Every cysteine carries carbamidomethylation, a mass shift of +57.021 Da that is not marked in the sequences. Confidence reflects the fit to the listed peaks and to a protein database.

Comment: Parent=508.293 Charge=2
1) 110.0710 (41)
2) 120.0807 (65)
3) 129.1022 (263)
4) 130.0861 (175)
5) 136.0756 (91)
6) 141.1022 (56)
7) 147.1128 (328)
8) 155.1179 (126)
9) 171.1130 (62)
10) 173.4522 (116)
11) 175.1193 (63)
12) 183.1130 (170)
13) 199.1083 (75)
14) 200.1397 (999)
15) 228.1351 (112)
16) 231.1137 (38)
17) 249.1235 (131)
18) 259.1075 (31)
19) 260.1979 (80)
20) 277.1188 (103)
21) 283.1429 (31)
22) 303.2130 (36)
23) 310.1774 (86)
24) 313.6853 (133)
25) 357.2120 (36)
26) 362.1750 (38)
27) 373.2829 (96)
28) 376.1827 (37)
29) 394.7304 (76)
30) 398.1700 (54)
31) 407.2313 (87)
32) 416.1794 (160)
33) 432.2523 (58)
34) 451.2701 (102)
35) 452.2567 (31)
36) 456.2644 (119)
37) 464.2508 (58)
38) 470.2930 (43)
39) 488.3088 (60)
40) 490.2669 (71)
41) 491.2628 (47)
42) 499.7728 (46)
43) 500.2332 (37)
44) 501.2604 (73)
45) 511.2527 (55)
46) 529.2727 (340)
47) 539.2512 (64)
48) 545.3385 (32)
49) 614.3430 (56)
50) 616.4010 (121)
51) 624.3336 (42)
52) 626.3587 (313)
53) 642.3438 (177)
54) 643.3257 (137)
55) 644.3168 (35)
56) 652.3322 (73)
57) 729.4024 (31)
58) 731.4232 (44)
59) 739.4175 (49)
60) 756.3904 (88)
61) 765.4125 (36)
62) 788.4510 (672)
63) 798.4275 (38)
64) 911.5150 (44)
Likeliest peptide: NIGDKDIIK [secure]
Elemental formula: C44H78N12O15; Monoisotopic mass: 1014.5710 Da; Bonds covered: 8 of 8; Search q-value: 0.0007; From protein: Polysaccharide deacetylase (HMPREF0397_0556, D5RBH1); Protein positions: 9-17; Protein's organism: Fusobacterium nucleatum; Neutral mass: 1014.571 Da
Fragment assignments:
1) 110.0710 (41) [?]
2) 120.0807 (65) [?]
3) 129.1022 (263) [y1-H2O]
4) 130.0861 (175) [y1-NH3]
5) 136.0756 (91) [?]
6) 141.1022 (56) [?]
7) 147.1128 (328) [y1]
8) 155.1179 (126) [?]
9) 171.1130 (62) [int. IG]
10) 173.4522 (116) [?]
11) 175.1193 (63) [?]
12) 183.1130 (170) [?]
13) 199.1083 (75) [?]
14) 200.1397 (999) [a2]
15) 228.1351 (112) [b2]
16) 231.1137 (38) [?]
17) 249.1235 (131) [?]
18) 259.1075 (31) [?]
19) 260.1979 (80) [y2]
20) 277.1188 (103) [?]
21) 283.1429 (31) [?]
22) 303.2130 (36) [?]
23) 310.1774 (86) [?]
24) 313.6853 (133) [?]
25) 357.2120 (36) [y6-H2O²⁺]
26) 362.1750 (38) [?]
27) 373.2829 (96) [y3]
28) 376.1827 (37) [?]
29) 394.7304 (76) [y7²⁺]
30) 398.1700 (54) [?]
31) 407.2313 (87) [?]
32) 416.1794 (160) [int. GDKD]
33) 432.2523 (58) [?]
34) 451.2701 (102) [y8²⁺]
35) 452.2567 (31) [?]
36) 456.2644 (119) [?]
37) 464.2508 (58) [?]
38) 470.2930 (43) [y4-H2O]
39) 488.3088 (60) [y4]
40) 490.2669 (71) [?]
41) 491.2628 (47) [?]
42) 499.7728 (46) [?]
43) 500.2332 (37) [?]
44) 501.2604 (73) [?]
45) 511.2527 (55) [b5-NH3]
46) 529.2727 (340) [?]
47) 539.2512 (64) [?]
48) 545.3385 (32) [?]
49) 614.3430 (56) [?]
50) 616.4010 (121) [y5]
51) 624.3336 (42) [?]
52) 626.3587 (313) [?]
53) 642.3438 (177) [?]
54) 643.3257 (137) [?]
55) 644.3168 (35) [?]
56) 652.3322 (73) [?]
57) 729.4024 (31) [?]
58) 731.4232 (44) [y6]
59) 739.4175 (49) [?]
60) 756.3904 (88) [b7]
61) 765.4125 (36) [?]
62) 788.4510 (672) [y7]
63) 798.4275 (38) [?]
64) 911.5150 (44) [?]

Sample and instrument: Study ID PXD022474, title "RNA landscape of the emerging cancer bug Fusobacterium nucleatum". Species sampled: Fusobacterium nucleatum subsp. nucleatum ATCC 23726. Experimental condition: strain: ATCC 23726. Protein digestion was performed with trypsin. Spectra were recorded on Orbitrap Fusion using HCD fragmentation.